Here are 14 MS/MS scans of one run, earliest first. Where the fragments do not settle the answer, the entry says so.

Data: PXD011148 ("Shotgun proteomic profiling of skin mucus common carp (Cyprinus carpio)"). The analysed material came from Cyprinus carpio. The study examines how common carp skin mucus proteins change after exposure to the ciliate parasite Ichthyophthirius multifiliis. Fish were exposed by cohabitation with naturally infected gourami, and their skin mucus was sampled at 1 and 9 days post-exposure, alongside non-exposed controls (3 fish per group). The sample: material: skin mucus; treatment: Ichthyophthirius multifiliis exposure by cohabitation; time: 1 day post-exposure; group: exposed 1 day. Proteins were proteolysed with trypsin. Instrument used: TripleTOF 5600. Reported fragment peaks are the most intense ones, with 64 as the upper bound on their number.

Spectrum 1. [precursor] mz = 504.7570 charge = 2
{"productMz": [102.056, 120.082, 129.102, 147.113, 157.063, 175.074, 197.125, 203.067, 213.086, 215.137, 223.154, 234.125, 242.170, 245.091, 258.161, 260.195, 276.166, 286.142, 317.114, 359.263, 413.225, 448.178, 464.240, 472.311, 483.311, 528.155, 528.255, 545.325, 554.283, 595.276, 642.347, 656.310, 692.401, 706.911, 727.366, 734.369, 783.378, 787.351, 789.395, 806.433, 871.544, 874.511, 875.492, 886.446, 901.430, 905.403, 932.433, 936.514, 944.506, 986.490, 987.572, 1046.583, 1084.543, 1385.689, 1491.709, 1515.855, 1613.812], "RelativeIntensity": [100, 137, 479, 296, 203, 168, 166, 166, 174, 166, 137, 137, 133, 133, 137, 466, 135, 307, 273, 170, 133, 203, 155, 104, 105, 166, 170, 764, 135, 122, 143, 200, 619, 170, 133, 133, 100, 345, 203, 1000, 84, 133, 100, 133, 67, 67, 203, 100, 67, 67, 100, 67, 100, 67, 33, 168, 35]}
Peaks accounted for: y1 (147.113), y2 (260.195), y3 (359.263), y5 (545.325), y6 (692.401), y7 (806.433), b2 (203.067), b3 (317.114), y1-H2O (129.102), a2 (175.074), int. GEV (286.142), E immonium (102.056), F immonium (120.082)
Proposed peptide: SDNFGEVLK
ID confidence: 90%
Modified residues: none
Molecular formula: C44H69N11O16
Error: +7.0 ppm
Backbone bonds with an ion: 6 of 8

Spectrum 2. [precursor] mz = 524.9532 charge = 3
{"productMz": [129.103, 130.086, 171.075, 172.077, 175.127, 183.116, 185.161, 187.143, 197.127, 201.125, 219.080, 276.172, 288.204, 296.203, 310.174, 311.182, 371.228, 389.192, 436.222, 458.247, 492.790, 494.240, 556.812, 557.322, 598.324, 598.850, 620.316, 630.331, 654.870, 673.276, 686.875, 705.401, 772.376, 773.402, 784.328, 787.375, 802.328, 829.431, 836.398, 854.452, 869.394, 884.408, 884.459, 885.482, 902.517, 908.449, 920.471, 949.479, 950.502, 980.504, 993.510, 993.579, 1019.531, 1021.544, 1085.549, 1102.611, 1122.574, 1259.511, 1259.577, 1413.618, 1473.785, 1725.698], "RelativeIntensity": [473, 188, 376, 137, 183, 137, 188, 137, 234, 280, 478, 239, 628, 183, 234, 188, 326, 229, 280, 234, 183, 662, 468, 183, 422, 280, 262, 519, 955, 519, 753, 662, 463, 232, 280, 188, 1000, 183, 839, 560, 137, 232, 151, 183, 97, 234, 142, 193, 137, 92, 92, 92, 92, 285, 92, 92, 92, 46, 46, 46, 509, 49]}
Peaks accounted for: y2 (288.204), y8 2+ (492.790), y9 2+ (556.812), y10 2+ (630.331), y11 2+ (686.875), y12 (1473.785), b2 (201.125), y7-NH3 (854.452), b2-H2O (183.116)
Proposed peptide: VTLM(ox)QLPSRNEIR
ID confidence: 99%
Modified residues: oxidation on M4
Molecular formula: C66H117N21O21S
Error: -4.8 ppm
Backbone bonds with an ion: 6 of 12

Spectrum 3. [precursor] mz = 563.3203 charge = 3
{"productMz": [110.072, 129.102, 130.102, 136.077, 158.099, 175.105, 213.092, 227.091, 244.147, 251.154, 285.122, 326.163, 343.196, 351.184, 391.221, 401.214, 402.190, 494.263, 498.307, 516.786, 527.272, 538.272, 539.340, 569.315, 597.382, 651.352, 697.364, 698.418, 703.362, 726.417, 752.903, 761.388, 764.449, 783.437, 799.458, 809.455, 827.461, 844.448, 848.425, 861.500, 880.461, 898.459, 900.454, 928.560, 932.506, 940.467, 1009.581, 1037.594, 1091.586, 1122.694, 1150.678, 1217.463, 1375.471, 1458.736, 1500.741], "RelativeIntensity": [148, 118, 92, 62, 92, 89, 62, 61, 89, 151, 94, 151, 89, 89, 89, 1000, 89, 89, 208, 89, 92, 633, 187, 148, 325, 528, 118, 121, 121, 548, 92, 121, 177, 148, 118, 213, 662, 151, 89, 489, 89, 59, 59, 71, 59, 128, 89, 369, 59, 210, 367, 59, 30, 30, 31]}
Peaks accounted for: y3 (401.214), y4 (538.272), y5 (651.352), y6 (764.449), y7 (861.500), y9 (1091.586), b4 (498.307), b5 (597.382), b6 (726.417), b7 (827.461), b9 (1037.594), b10 (1150.678), b7-H2O (809.455), a6 (698.418), a10 (1122.694), H immonium (110.072)
Proposed peptide: LREVVETPLLHPER
ID confidence: 99%
Modified residues: none
Molecular formula: C75H126N22O22
Error: -1.6 ppm
Backbone bonds with an ion: 8 of 13

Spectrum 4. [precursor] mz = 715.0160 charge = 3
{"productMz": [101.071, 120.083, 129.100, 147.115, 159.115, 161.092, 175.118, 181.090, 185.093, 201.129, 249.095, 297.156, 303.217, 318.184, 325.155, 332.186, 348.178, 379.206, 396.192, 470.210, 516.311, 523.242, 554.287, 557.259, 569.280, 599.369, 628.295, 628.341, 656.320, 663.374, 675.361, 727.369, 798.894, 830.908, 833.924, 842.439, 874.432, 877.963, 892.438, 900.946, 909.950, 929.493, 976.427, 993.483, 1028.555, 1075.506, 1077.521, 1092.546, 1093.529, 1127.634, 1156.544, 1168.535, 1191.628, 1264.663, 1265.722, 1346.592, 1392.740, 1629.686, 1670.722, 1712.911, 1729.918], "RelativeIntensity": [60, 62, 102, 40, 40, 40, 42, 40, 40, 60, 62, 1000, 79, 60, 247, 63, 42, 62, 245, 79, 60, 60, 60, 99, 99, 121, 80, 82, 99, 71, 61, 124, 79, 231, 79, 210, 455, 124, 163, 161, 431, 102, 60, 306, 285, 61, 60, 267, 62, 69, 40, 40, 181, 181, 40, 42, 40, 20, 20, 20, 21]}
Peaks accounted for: y1 (175.118), y2 (303.217), y5 (663.374), y5 2+ (332.186), y7 (892.438), y8 (993.483), y9 (1092.546), y10 (1191.628), y14 2+ (830.908), y15 2+ (874.432), y16 2+ (909.950), b4 (325.155), b5 (396.192), y5-CH4SO (599.369), y9-CH4SO (1028.555), y9-NH3 (1075.506), y11-NH3 2+ (656.320), y12-CH4SO (1392.740), y15-CH4SO 2+ (842.439), y16-H2O 2+ (900.946), a4 (297.156), Q immonium (101.071), F immonium (120.083)
Proposed peptide: (pyro)-QGGVASGFQHVVTNDM(ox)NVKR
ID confidence: 99%
Modified residues: cyclisation to pyroglutamate on the N-terminus and oxidation on M16
Molecular formula: C90H143N29O30S
Error: -0.7 ppm
Backbone bonds with an ion: 10 of 19

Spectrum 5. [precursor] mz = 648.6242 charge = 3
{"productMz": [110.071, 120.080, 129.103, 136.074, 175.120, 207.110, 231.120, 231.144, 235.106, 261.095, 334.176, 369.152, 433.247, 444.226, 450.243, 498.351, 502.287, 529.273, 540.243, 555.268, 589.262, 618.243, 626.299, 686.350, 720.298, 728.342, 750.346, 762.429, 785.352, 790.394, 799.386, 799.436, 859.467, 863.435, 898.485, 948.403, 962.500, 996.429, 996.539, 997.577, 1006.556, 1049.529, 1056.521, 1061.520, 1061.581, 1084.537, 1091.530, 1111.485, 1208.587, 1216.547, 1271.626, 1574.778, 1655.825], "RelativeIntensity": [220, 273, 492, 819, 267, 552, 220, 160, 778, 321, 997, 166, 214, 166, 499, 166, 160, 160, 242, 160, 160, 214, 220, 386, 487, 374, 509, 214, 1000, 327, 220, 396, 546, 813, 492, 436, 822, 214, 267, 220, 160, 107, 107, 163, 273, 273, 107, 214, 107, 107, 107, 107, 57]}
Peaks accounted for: y1 (175.120), y4 (450.243), y6 (728.342), y7 (785.352), y8 (948.403), y9 (1111.485), b7 (720.298), b9 (996.429), b11 (1216.547), F immonium (120.080), Y immonium (136.074)
Proposed peptide: C(cam)KASSGEIYYGYDGAFR
ID confidence: 90%
Modified residues: carbamidomethylation on C1
Molecular formula: C86H122N22O28S
Error: -0.6 ppm
Backbone bonds with an ion: 7 of 16
Looks chimeric with: SFVVLM(ox)DNQVK/2 at m/z 648.34, with b2 (235.106), b3 (334.176), b4 (433.247), y6 (750.346), y7 (863.435), y8 (962.500)

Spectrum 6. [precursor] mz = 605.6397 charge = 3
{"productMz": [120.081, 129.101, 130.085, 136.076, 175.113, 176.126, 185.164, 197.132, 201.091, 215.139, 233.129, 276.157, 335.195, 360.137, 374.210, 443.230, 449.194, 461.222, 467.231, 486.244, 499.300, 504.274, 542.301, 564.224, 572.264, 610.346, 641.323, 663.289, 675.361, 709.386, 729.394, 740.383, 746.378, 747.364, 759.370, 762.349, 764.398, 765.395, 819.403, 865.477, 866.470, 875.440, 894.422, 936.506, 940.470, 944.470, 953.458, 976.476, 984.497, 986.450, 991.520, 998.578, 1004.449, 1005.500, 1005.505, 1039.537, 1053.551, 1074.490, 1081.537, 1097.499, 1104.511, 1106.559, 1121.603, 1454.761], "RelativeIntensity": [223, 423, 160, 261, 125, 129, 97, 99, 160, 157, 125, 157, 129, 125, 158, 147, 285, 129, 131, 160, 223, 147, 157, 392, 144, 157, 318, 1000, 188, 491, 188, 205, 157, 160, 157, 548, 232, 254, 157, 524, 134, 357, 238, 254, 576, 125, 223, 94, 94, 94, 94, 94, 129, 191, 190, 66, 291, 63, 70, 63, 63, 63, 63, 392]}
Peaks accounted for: y3 (449.194), y4 (564.224), y5 (663.289), y6 (762.349), y7 (875.440), b6 (641.323), b7 (740.383), b9 (940.470), b10 (1053.551), b13-NH3 2+ (675.361)
Proposed peptide: NKTPAEVAELVVDNC(cam)R
ID confidence: 90%
Modified residues: carbamidomethylation on C15
Molecular formula: C75H127N23O27S
Error: -1.1 ppm
Backbone bonds with an ion: 7 of 15

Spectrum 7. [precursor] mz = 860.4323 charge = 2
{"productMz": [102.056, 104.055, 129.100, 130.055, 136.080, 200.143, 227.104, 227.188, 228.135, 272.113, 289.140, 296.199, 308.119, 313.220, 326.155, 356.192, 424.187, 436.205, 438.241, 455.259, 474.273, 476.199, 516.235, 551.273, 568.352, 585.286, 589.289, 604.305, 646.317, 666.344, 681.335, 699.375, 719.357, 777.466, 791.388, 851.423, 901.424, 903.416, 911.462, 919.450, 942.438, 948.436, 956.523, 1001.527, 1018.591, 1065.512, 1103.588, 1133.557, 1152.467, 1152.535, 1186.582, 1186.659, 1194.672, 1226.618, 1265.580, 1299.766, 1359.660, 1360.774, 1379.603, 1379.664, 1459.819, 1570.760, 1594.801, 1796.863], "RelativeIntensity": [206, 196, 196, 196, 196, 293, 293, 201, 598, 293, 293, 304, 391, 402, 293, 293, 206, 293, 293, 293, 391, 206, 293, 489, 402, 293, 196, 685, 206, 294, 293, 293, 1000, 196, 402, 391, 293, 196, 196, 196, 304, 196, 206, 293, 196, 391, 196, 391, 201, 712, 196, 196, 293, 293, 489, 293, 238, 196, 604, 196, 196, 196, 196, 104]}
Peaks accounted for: y4 (551.273), y6 (719.357), y9 (1065.512), y10 (1152.535), y11 (1265.580), y12 (1379.664), b3 (228.135), b5 (455.259), b6 (568.352), b10 (1001.527), y12-H2O 2+ (681.335), b5-NH3 (438.241), a3 (200.143), precursor-H2O 2+ (851.423), int. FC(cam)K (436.205), int. PAFC(cam) (476.199), M immonium (104.055)
Proposed peptide: AGVINLSMNTPAFC(cam)KP
ID confidence: 90%
Modified residues: carbamidomethylation on C14
Molecular formula: C75H122N20O22S2
Error: +1.0 ppm
Backbone bonds with an ion: 7 of 15

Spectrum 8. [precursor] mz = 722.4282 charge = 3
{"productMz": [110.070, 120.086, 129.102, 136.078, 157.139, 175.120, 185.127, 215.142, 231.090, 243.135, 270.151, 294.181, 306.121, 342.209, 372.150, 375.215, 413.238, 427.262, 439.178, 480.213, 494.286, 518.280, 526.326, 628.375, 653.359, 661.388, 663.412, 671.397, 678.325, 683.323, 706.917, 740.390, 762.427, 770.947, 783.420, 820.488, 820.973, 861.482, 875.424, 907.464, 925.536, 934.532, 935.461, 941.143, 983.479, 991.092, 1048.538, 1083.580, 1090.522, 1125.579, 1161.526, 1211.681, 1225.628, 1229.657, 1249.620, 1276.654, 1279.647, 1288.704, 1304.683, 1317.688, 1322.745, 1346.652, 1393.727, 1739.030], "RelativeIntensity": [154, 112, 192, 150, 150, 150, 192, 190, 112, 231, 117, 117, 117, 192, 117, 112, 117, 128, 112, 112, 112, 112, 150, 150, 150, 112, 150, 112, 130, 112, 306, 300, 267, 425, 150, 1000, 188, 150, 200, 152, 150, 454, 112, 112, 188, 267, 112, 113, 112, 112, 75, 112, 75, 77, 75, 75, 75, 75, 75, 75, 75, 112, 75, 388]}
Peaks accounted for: y1 (175.120), y12 2+ (663.412), y13 2+ (706.917), y14 2+ (770.947), y15 2+ (820.488), y16 (1739.030), y17 2+ (934.532), y18 2+ (991.092), b2 (185.127), b4 (427.262), b5 (526.326), b17 2+ (861.482), y14-NH3 2+ (762.427), y17-H2O 2+ (925.536), int. ELAV (413.238)
Proposed peptide: ALLEVVQSGGKNIELAVIRR
ID confidence: 90%
Modified residues: none
Molecular formula: C95H169N29O28
Error: -3.0 ppm
Backbone bonds with an ion: 9 of 19

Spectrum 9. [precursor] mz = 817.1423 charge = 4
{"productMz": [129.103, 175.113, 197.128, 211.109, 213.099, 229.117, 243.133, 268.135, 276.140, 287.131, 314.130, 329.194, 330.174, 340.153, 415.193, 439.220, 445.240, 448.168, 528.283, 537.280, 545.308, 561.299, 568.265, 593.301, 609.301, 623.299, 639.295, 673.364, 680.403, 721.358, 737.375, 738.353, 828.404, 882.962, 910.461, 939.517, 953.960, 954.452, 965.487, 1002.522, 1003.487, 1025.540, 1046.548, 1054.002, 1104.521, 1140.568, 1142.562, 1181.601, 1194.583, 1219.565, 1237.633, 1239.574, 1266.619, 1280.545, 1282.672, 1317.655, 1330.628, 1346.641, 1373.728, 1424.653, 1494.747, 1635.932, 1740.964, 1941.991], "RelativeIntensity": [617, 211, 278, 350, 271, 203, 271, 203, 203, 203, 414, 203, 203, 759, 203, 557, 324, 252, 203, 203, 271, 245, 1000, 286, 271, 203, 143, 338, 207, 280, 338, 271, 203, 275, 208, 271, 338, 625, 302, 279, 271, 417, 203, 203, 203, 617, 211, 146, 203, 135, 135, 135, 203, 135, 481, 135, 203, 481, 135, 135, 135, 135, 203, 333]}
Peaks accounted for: y5 (609.301), y6 (737.375), y8 (1002.522), y10 2+ (623.299), y11 (1346.641), y17 2+ (953.960), y18 2+ (1003.487), y19 2+ (1054.002), y20 2+ (1104.521), y22 2+ (1219.565), b2 (211.109), b3 (340.153), b4 (439.220), b5 (568.265), b7 (828.404), y5-CH4SO (545.308), y6-CH4SO (673.364), y10-CH4SO (1181.601), y12-H2O 2+ (721.358)
Proposed peptide: (pyro)-QVEVELFTETTVSGSSEITENHKQSM(ox)SLR
ID confidence: 99%
Modified residues: cyclisation to pyroglutamate on the N-terminus and oxidation on M26
Molecular formula: C137H221N37O53S
Error: -1.7 ppm
Backbone bonds with an ion: 14 of 28

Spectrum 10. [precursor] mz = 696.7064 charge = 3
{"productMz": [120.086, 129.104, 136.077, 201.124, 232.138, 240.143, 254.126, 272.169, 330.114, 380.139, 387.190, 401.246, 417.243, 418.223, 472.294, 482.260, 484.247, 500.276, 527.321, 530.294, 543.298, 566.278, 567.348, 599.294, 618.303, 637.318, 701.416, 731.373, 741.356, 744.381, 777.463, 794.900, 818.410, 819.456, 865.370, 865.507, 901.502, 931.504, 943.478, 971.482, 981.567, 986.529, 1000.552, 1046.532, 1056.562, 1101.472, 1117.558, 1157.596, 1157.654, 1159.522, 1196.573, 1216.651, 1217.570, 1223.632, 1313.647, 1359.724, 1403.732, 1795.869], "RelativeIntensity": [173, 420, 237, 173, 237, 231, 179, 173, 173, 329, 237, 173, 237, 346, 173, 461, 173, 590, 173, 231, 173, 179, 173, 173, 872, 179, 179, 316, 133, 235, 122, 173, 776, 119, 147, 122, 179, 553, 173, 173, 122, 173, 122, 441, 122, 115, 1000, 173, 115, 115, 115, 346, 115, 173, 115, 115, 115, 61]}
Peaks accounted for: y2 (232.138), y3 (418.223), y5 (618.303), y6 (731.373), y7 (818.410), y8 (931.504), y9 (1046.532), y10 (1117.558), y11 (1216.651), b3 (387.190), b4 (500.276), b6 (744.381), b4-H2O (482.260), int. IS (201.124), int. PFKV (472.294)
Proposed peptide: (ac)-SEKLPFKVADISLAEWGR
ID confidence: 99%
Modified residues: acetylation on the N-terminus
Molecular formula: C96H150N24O28
Error: -3.7 ppm
Backbone bonds with an ion: 12 of 17

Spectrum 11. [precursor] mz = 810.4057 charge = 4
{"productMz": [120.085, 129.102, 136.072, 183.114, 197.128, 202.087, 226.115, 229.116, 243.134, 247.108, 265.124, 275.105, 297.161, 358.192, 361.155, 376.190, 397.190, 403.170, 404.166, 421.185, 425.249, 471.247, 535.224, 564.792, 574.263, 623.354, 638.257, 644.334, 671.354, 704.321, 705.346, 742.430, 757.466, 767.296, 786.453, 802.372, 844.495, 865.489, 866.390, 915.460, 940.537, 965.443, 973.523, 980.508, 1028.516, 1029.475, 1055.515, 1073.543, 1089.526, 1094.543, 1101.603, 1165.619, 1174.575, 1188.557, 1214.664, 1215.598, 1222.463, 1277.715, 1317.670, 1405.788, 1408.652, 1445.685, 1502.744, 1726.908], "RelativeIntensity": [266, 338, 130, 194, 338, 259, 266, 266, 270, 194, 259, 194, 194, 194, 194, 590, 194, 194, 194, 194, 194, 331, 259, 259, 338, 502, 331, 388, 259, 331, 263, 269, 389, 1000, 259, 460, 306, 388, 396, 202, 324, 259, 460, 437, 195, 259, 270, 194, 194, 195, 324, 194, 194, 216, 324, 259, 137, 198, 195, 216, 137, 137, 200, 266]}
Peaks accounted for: y3 (376.190), y5 (638.257), y6 (767.296), y8 (965.443), b9 (1174.575), b10 2+ (644.334), b12 (1502.744), y5-CH4SO (574.263), y7-CH4SO (802.372), b8-NH3 (1028.516)
Proposed peptide: QIFEEEIRELQSQIKDTSVVVEM(ox)DNSR
ID confidence: 90%
Modified residues: oxidation on M23
Molecular formula: C136H224N38O51S
Error: +3.5 ppm
Backbone bonds with an ion: 7 of 26

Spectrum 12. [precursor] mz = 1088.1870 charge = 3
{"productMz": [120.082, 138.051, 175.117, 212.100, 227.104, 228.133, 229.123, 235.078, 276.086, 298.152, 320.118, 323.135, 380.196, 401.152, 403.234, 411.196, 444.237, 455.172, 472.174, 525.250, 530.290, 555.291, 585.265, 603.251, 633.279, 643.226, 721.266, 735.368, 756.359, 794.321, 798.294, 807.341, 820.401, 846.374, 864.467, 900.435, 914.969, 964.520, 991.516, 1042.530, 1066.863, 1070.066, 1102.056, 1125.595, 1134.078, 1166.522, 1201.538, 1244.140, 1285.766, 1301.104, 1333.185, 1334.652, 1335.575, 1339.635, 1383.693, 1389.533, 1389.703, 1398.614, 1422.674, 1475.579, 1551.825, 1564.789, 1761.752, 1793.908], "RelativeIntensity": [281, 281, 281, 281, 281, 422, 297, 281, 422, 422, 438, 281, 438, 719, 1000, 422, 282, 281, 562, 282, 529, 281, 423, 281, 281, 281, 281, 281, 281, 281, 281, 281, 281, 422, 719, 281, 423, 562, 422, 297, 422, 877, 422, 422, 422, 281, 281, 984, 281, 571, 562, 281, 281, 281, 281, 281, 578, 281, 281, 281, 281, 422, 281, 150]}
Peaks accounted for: y1 (175.117), y3 (403.234), y9 2+ (530.290), y15 2+ (864.467), y16 2+ (914.969), y17 2+ (964.520), y19 2+ (1102.056), y23 2+ (1333.185), y24 2+ (1389.703), y9-NH3 (1042.530), y19-CH4SO 2+ (1070.066), precursor-CH4SO 3+ (1066.863)
Proposed peptide: YSSM(ox)LNGYQM(ox)QVTGLEQQLGQLRSDLDR
ID confidence: 90%
Modified residues: oxidation on M4 and oxidation on M10
Molecular formula: C136H220N40O49S2
Error: -0.1 ppm
Backbone bonds with an ion: 9 of 27

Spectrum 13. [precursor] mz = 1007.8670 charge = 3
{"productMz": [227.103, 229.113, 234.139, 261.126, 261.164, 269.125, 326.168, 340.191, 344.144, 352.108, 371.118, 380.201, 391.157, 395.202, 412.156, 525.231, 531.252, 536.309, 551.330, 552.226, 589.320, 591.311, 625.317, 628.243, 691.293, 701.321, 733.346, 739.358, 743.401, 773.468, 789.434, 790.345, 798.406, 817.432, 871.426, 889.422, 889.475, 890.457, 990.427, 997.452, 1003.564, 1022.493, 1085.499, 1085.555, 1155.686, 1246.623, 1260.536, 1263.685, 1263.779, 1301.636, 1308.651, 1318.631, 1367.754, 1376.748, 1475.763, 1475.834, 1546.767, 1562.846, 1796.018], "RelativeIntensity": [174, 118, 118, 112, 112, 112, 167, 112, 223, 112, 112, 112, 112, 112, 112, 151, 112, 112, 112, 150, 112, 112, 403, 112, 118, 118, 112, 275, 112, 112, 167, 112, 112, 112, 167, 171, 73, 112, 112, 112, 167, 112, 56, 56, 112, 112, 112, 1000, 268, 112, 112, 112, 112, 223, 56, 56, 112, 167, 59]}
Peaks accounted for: y5 (589.320), y7 (789.434), y9 (1003.564), y11 (1263.685), y12 (1376.748), y13 (1475.834), y14 (1562.846), b8 (733.346), b10 (889.422), b14 (1301.636), b17 (1546.767), b10-H2O (871.426), int. VPE (326.168)
Proposed peptide: YTPAASAAGVPEVSSASVIPYTLSLSVEVR
ID confidence: 60%

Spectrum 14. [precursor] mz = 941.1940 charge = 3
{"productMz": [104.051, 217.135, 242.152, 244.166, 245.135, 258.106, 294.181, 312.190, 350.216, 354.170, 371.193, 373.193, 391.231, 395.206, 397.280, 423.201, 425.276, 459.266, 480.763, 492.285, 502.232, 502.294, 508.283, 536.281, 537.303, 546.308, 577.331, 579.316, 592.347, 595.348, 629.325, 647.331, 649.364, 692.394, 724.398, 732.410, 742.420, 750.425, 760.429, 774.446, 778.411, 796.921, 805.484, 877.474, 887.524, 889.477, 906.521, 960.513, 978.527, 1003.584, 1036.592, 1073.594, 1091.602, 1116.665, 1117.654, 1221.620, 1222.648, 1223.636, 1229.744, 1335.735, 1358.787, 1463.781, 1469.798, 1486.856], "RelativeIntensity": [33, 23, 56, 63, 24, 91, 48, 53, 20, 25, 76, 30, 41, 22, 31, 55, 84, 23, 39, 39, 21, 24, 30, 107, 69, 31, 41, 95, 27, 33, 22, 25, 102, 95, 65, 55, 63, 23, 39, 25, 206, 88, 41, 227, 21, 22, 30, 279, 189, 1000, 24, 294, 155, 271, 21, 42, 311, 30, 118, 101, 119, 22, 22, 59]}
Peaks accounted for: y2 (244.166), y3 (391.231), y4 (492.285), y5 (579.316), y6 (692.394), y7 (805.484), y8 (906.521), y9 (1003.584), y9 2+ (502.294), y10 (1116.665), y11 (1229.744), y12 (1358.787), y13 (1486.856), b4 (423.201), b5 (536.281), b6 (649.364), b7 (778.411), b8 (877.474), b9 (978.527), b10 (1091.602), b10 2+ (546.308), b11 (1222.648), b12 (1335.735), b13 (1463.781), b13 2+ (732.410), b14 2+ (796.921), y13-NH3 (1469.798), b9-H2O (960.513), b9-H2O 2+ (480.763), b10-H2O (1073.594), b10-H2O 2+ (537.303), a4 (395.206), int. QE (258.106), int. LPT-H2O (294.181), int. LPT (312.190), int. VHL (350.216), int. LQE (371.193), int. MLQ (373.193), int. LLPT (425.276), int. TLML (459.266), int. MLQE (502.232), M immonium (104.051)
Proposed peptide: ADVHLLEVTLMLQELLPTILSTFPK
ID confidence: 99%
Modified residues: none
Molecular formula: C131H217N29O37S
Error: -3.9 ppm
Backbone bonds with an ion: 20 of 24